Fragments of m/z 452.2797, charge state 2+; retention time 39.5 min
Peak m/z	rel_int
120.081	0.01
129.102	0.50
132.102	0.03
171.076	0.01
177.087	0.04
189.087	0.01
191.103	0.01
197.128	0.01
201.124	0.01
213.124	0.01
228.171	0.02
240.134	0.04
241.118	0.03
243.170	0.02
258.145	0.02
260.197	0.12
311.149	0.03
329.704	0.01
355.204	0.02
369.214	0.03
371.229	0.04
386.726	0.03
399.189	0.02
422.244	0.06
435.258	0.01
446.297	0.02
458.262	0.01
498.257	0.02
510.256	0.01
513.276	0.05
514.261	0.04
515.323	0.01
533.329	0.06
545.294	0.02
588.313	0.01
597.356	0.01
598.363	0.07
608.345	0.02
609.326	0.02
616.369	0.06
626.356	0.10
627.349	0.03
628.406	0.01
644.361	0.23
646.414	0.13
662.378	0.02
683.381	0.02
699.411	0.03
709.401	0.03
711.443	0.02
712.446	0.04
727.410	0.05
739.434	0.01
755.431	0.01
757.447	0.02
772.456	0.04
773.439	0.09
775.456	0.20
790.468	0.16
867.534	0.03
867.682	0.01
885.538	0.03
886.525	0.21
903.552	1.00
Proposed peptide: KEISSVKL
How sure: fair, 70%
Alternative assignments: KELSSVKL, speculative, 25%
Measured neutral mass: 902.545 Da
Fragment annotation, taking the likeliest candidate:
132.102  y1
240.134  b2-H2O
241.118  b2-NH3
243.170  y2-NH3
258.145  b2
260.197  y2
371.229  b3
446.297  y4
458.262  b4
515.323  y5-H2O
533.329  y5
545.294  b5
616.369  a6
626.356  b6-H2O
628.406  y6-H2O
644.361  b6
646.414  y6
755.431  b7-NH3
757.447  y7-H2O
772.456  b7
775.456  y7
903.552  precursor

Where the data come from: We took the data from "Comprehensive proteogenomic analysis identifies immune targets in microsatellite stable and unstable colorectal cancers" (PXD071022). In terms of species, the sample is from Homo sapiens. The sample: material: primary tumor tissue (large intestine); clinical group: colorectal adenocarcinoma; extract: HLA class I peptides (W6/32 immunoprecipitation). Note that the peptides were measured with no protease digestion. Tandem mass spectra were obtained on Orbitrap Ascend.